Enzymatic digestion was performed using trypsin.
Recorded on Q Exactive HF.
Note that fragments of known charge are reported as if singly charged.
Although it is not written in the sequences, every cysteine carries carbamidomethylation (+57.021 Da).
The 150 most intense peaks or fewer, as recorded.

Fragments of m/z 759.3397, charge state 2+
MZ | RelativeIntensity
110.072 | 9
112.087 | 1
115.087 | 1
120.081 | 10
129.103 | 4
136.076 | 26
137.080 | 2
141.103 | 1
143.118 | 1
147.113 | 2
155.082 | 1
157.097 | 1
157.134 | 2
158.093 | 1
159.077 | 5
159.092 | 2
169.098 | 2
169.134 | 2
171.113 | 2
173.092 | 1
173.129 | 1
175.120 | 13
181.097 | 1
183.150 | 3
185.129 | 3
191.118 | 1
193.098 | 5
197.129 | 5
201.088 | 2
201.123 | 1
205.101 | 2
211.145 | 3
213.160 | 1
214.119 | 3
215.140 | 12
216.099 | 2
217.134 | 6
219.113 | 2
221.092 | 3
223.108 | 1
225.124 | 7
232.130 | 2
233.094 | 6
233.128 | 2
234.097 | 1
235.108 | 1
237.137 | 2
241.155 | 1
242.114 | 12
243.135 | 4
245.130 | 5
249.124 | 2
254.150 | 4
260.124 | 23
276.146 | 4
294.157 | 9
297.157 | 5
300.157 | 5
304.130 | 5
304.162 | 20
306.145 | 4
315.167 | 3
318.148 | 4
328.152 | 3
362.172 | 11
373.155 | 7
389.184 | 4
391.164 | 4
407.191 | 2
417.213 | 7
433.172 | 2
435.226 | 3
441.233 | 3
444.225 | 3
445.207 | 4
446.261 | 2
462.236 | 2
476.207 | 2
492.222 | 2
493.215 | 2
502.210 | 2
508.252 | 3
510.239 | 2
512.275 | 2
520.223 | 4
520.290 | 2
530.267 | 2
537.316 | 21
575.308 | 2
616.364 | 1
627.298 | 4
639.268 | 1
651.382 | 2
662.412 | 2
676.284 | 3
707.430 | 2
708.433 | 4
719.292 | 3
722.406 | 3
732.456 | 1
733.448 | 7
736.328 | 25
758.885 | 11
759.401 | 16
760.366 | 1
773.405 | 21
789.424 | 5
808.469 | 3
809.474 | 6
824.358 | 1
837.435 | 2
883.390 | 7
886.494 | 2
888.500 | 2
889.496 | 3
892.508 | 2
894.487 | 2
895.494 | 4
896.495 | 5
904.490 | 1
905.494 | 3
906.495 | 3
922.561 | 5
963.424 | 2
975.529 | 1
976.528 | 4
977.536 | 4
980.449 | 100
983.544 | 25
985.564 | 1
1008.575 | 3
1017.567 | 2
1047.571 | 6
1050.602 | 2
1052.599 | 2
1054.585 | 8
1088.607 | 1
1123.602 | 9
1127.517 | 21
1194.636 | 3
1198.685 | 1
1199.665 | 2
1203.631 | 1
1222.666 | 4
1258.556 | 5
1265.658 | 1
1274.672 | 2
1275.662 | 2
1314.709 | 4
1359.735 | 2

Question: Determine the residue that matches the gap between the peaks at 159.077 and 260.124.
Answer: The spacing of 101.047 matches threonine (T), whose residue mass is 101.048.

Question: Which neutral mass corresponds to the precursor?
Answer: The neutral mass is 1516.665 Da, from (m/z − 1.00728) × 2.

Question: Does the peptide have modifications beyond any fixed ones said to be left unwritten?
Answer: No, there is none to report.

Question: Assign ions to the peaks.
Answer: 112.087 (immonium R-NH3), 120.081 (immonium F), 136.076 (immonium Y), 137.080 (immonium Y M+1), 158.093 (y1-NH3), 159.077 (b2), 175.120 (y1), 193.098 (internal YG-CO), 205.101 (internal TM-CO), 217.134 (internal FP-CO), 221.092 (internal YG), 232.130 (a3), 233.094 (internal TM), 234.097 (internal TM M+1), 242.114 (b3-H2O), 245.130 (internal FP), 260.124 (b3), 304.162 (y2), 318.148 (internal PYG), 373.155 (b4-H2O), 391.164 (b4), 433.172 (internal PYGD), 476.207 (y4), 520.223 (b5-H2O), 639.268 (y5), 736.328 (y6), 883.390 (y7), 963.424 (y8-NH3), 980.449 (y8), 1127.517 (y9), 1258.556 (y10)

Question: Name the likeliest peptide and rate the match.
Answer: TGTMFPFPYGDER - 0.99

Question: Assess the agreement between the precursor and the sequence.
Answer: With a calculated m/z of 759.3401, the error comes to -0.5 ppm.